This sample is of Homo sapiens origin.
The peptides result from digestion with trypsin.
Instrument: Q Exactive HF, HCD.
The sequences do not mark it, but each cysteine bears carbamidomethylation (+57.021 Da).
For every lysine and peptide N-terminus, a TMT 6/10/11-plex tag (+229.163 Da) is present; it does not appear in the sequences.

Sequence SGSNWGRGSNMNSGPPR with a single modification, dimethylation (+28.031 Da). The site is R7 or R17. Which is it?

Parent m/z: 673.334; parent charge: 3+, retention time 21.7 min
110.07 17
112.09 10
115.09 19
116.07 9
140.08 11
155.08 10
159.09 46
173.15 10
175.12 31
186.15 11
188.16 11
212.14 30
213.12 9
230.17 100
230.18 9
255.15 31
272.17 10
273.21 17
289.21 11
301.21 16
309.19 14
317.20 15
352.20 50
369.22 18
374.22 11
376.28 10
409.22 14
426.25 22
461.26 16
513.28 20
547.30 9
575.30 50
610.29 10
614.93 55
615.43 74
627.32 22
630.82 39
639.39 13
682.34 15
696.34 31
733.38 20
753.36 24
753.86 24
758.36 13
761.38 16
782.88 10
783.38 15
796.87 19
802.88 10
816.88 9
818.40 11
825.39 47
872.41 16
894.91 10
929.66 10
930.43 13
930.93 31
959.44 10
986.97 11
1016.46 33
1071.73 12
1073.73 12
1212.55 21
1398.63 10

There is a fit between b10++ at 630.82, b14++ at 825.39 and y10 at 1016.46 and R7, and none between b10++ at 630.82, b14++ at 825.39 and y10 at 1016.46 and R17. The modified residue is R7: SGSNWGR(me2)GSNMNSGPPR.

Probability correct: 90%
Fragment ions:
imm R-NH3: 112.09
int. GP: 155.08
imm W: 159.09
y1: 175.12
cleaved tag: 230.17
y2-NH3: 255.15
y2: 272.17
a1: 289.21
b1: 317.20
y3-NH3: 352.20
y3: 369.22
b2: 374.22
y4-NH3: 409.22
y4: 426.25
b3: 461.26
y5: 513.28
a4: 547.30
b4: 575.30
y6-NH3: 610.29
y6: 627.32
b10++: 630.82
b11++: 696.34
a5: 733.38
b12++: 753.36
b12++ M+1: 753.86
y7: 758.36
b5: 761.38
b13++: 796.87
b14-NH3++: 816.88
b6: 818.40
b14++: 825.39
y8: 872.41
y9: 959.44
y10: 1016.46